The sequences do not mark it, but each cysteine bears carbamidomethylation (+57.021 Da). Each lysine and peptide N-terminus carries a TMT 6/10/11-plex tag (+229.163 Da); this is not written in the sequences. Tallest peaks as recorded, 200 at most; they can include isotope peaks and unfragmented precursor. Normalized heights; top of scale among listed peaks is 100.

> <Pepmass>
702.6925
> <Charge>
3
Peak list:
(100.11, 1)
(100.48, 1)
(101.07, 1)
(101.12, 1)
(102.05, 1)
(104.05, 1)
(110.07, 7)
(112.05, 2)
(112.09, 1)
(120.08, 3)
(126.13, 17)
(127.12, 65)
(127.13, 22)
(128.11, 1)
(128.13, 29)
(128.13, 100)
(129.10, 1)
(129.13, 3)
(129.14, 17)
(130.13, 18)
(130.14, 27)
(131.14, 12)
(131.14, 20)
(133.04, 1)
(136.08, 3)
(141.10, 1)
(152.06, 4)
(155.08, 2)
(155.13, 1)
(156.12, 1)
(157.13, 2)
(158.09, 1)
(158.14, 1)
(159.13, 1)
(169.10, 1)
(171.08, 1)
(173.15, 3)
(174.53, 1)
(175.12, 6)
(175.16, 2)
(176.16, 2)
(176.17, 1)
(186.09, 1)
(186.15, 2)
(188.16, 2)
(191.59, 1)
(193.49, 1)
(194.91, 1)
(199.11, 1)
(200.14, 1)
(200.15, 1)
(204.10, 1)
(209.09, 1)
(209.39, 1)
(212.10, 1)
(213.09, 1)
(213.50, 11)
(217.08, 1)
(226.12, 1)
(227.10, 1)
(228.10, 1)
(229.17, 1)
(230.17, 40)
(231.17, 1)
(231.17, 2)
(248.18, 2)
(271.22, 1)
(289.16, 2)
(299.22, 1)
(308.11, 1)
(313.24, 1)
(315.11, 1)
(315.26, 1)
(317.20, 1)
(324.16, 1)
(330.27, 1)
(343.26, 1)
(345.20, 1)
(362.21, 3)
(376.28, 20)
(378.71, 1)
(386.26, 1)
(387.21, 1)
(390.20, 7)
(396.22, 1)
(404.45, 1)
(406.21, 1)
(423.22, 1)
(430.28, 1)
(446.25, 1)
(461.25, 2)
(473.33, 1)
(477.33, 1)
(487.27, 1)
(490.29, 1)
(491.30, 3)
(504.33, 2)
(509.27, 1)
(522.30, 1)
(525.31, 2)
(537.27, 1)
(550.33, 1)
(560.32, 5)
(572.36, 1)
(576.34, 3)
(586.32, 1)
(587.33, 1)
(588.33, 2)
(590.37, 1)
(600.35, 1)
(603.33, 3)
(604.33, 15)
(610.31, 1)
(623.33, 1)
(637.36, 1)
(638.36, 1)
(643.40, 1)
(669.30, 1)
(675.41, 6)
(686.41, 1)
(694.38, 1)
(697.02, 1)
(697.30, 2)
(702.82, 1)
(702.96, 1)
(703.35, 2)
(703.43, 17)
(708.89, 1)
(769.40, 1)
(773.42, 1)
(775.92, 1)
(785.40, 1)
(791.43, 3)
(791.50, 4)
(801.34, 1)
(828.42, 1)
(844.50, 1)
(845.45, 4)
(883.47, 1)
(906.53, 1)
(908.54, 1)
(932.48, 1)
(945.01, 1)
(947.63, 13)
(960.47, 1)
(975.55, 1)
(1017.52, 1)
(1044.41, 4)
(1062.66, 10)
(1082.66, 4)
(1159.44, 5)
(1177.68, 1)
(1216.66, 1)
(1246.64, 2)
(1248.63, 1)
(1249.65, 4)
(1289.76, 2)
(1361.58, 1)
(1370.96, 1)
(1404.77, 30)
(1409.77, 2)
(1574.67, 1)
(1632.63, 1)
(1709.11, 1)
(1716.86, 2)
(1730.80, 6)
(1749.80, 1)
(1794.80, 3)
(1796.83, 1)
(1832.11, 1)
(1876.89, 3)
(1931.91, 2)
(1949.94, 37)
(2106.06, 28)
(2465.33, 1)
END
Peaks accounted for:
128.13,tag reporter
127.12,tag reporter
230.17,tag ion
128.13,tag reporter
2106.06,precursor
130.14,tag reporter
127.13,tag reporter
131.14,tag reporter
376.28,y1
130.13,tag reporter
126.13,tag reporter
129.14,tag reporter
947.63,y4
131.14,tag reporter
1062.66,y5
390.20,b1
1730.80,b10
1159.44,b7
1044.41,b6
129.13,tag reporter
491.30,y2
362.21,a1
120.08,Imm-F
231.17,tag ion M+1
1409.77,y8
1716.86,y10
697.30,b3
133.04,Imm-C(cam)
590.37,y3
572.36,y3-H2O
537.27,b2
697.02,precursor-NH3+++
1177.68,y6
509.27,a2
669.30,a3
785.40,y9++
104.05,Imm-M
ID: CFCMTDDKVDK
Assignment confidence: 99%
Modified residues: only the fixed ones
Share of listed intensity explained: 63%
Bonds covered: 9 of 10
Stretches of unproven order: M4-T5

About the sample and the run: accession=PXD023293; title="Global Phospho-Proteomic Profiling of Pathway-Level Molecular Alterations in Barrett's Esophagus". Organism: Homo sapiens. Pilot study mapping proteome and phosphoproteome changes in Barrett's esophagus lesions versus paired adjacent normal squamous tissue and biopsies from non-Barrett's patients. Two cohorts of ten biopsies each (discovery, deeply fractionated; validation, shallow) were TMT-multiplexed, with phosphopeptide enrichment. Conditions of this sample: material: esophageal biopsy; multiplexed: Barrett's esophagus, paired adjacent normal and non-Barrett's control biopsies. The peptides come from proteins digested with trypsin. Mass spectrometer used: Q Exactive HF-X. Multiply charged fragments may be listed at their singly charged m/z, since the data were charge-deconvoluted.